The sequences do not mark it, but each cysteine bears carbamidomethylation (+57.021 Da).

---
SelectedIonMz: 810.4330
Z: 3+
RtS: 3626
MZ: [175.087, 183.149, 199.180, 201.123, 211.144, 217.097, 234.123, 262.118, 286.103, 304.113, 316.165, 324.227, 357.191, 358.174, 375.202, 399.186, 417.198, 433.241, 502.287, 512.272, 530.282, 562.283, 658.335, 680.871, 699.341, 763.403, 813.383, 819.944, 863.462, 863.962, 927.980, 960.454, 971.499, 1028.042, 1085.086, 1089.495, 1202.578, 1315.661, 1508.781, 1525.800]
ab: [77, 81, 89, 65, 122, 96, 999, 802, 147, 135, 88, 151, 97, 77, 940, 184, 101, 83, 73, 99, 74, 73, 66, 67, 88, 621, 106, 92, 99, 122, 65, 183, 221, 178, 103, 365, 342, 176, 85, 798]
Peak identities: 433.241 y4 | 562.283 y5 +E | 699.341 y6 +H | 813.383 y7 +N | 960.454 y8 +F | 1089.495 y9 +E | 1202.578 y10 +I | 1315.661 y11 +L | 658.335 y11++ | 1525.800 y13 +PL | 763.403 y13++ | 819.944 y14++ +L | 863.462 y15++ +S | 927.980 y16++ +E | 971.499 y17++ +S | 1028.042 y18++ +L | 262.118 b2 +NF | 375.202 b3 +I | 1508.781 y13-NH3 | 357.191 b3-H2O | 358.174 b3-NH3 | 234.123 a2 | 183.149 internal-LP-CO | 201.123 internal-LS | 211.144 internal-LP | 286.103 internal-SES-H2O | 304.113 internal-SES | 324.227 internal-LPL | 417.198 internal-LSES | 863.962 y15++ 13C
Candidates:
1. NFILSESLPLLIEFNHESAQK: 90%
Intensity explained: 89%
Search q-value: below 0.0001
Source protein: Protein disulfide-isomerase (NEZAVI_LOCUS9495, A0A9P0HDX3)
Residues: 228-248
Organism: Nezara viridula
Observed mass: 2428.277 Da

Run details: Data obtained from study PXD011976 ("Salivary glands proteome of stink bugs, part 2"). The sample under study is from Nezara viridula. Sample details: material: salivary glands; sex and stage: mature female; extract: soluble protein extract, trypsin digest. Protease for the digest: trypsin. For these measurements the instrument was Q Exactive Plus.